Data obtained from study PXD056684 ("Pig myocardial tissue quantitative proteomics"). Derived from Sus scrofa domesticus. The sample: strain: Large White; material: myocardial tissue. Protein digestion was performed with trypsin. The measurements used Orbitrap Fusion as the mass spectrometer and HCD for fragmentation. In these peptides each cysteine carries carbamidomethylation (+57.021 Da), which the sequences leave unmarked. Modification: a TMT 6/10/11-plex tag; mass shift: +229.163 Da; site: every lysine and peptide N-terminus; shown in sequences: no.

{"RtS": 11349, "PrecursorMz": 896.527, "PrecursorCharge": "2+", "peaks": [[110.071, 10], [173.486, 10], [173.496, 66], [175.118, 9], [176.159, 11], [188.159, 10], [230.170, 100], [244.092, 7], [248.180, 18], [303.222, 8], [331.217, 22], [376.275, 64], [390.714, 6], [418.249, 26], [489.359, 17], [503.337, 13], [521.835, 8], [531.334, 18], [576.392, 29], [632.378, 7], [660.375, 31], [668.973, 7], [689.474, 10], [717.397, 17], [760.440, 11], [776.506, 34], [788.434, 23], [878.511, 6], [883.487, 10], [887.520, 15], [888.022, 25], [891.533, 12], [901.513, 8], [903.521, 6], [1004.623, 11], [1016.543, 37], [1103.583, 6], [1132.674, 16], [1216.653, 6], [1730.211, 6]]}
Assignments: 230.170 -> tag ion | 303.222 -> a1 | 331.217 -> b1 | 376.275 -> y1 | 418.249 -> b2 | 489.359 -> y2 | 503.337 -> a3 | 531.334 -> b3 | 576.392 -> y3 | 632.378 -> a4 | 660.375 -> b4 | 689.474 -> y4 | 717.397 -> b5 | 760.440 -> a6 | 776.506 -> y5 | 788.434 -> b6 | 887.520 -> precursor-H2O²⁺ | 888.022 -> precursor-H2O²⁺+i | 891.533 -> y6 | 901.513 -> b7 | 1004.623 -> y7 | 1016.543 -> b8 | 1103.583 -> b9 | 1132.674 -> y9 | 1216.653 -> b10
Best hit: TSLEGALDSLSLK [0.99]
PTMs: only the fixed ones | Formula: C73[13C]8H140N16[15N]2O26 | Theoretical neutral mass: 1791.0395 Da | Matched intensity: 75% | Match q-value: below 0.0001 | Neutral mass: 1791.039 Da